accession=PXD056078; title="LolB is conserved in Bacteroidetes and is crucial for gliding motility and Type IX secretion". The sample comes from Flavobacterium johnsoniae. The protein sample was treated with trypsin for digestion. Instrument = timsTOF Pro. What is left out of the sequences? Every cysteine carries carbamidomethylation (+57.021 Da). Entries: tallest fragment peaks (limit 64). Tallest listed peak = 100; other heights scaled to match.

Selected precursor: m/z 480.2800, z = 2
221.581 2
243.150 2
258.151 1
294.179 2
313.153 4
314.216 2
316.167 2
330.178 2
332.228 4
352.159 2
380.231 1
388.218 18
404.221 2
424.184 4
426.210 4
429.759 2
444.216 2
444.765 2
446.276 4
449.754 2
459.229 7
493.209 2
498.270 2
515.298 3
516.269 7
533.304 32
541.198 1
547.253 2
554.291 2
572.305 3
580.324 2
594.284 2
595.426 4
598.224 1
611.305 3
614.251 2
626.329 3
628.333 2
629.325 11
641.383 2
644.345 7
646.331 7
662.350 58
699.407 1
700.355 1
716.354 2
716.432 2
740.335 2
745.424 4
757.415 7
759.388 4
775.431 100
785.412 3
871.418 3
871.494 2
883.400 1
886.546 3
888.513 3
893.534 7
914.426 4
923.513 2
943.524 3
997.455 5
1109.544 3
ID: AILESNKGK
Certainty: near certain
Other contenders: nothing close
Mods: none
Chemical formula: C41H74N12O14
Calculated mass: 958.5447 Da
Explained intensity: 66%
Bonds covered: 6 of 8
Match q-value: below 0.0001
From protein: Zinc metalloprotease (Fjoh_1159, A5FKS9)
Neutral mass: 958.545 Da
Peaks accounted for:
- 258.15: y5-H2O++
- 314.22: y3-H2O
- 330.18: internal SNK
- 332.23: y3
- 388.22: y7++
- 444.77: y8++
- 446.28: y4
- 515.30: y5-H2O
- 516.27: y5-NH3
- 533.30: y5
- 611.31: b6-NH3
- 628.33: b6
- 644.35: y6-H2O
- 662.35: y6
- 757.42: y7-H2O
- 775.43: y7
- 871.49: y8-NH3
- 888.51: y8